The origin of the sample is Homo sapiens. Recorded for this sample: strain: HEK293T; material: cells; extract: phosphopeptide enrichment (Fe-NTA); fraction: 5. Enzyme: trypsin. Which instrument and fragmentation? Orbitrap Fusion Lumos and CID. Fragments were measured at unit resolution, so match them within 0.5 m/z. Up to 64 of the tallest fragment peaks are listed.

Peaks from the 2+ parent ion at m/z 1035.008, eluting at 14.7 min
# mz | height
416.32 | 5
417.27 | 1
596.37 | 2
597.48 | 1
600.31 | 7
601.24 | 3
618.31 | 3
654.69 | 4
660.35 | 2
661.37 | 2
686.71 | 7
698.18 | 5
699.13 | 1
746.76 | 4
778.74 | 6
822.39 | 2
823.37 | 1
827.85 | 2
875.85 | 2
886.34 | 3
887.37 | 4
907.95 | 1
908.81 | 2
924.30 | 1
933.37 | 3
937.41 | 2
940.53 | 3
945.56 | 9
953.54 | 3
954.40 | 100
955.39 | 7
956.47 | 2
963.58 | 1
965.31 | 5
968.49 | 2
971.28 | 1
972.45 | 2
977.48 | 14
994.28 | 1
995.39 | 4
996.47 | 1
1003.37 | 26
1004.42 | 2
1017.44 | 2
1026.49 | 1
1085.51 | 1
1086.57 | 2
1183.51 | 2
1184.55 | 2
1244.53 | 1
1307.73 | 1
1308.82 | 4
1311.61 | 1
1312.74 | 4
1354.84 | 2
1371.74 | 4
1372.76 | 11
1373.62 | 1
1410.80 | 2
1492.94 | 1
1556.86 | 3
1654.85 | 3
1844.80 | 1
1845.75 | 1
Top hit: (tmt)-ADS(ph)DGAK(tmt)PEPVAM(ox)AR
P(correct): 90%
Modified residues: a TMT 6/10/11-plex tag on the N-terminus, phosphorylation on S3, a TMT 6/10/11-plex tag on K7 and oxidation on M13
Calculated monoisotopic mass: 2068.0066 Da
Explained intensity: 11%
Bond coverage: 4 of 14
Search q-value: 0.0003
Protein's organism: Homo sapiens
Neutral mass: 2068.001 Da
Residues whose order the peaks leave open: A1-D2, S3-D4, G5-K7, P8-E9, P10-R15
Matched peaks: {"416.32": "b2", "417.27": "b2 M+1", "600.31": "b4-H3PO4", "601.24": "b4-H3PO4 M+1", "660.35": "y6", "698.18": "b4", "699.13": "b4 M+1", "886.34": "y8", "1085.51": "b7-H3PO4", "1311.61": "b9-H3PO4", "1371.74": "y11"}